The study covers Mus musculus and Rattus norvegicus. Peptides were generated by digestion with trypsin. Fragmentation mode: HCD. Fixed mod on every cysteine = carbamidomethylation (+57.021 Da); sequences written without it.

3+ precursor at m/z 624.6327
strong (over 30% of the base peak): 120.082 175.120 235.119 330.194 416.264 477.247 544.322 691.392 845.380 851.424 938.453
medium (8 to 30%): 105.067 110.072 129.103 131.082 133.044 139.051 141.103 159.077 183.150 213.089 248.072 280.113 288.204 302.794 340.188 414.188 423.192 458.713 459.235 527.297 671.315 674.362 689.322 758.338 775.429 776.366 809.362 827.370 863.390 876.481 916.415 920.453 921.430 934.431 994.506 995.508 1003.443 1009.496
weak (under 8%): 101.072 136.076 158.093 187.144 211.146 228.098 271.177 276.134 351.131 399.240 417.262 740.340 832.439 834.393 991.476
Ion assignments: y5 691.392, y7 938.453, y4 544.322, y6 851.424, b4 477.247, y1 175.120, imm(F) 120.082, y3 416.264, b2 235.119, b8-H2O 845.380, b3-H2O 330.194, imm(H) 110.072, imm(C(cam)) 133.044, y2 288.204, PD internal 213.089, b6-H2O 671.315, b6 689.322, b4-H2O 459.235, b8 863.390, b9 934.431, y8 1009.496, y4-NH3 527.297, SC internal 248.072, PLE internal 340.188, b7 776.366, b9-H2O 916.415, b8-H2O²⁺ 423.192, b10-H2O 1003.443, y7-H2O 920.453, SA internal 159.077, PL-CO internal 183.150, y5-NH3 674.362, y7-NH3 921.430, b9-H2O²⁺ 458.713, SA-CO internal 131.082, PL internal 211.146, y6-NH3 834.393, y3-NH3 399.240, imm(Q) 101.072, FQ internal 276.134, y2-NH3 271.177, y1-NH3 158.093, y8-H2O 991.476
Likeliest peptide: HPLEPDSSASCFQQLR, 0.99
Formula: C79H122N24O27S
Theoretical neutral mass: 1870.8632 Da
Mass error: +7.0 ppm
Cleavages seen: 12 of 15
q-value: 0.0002
Measured neutral mass: 1870.876 Da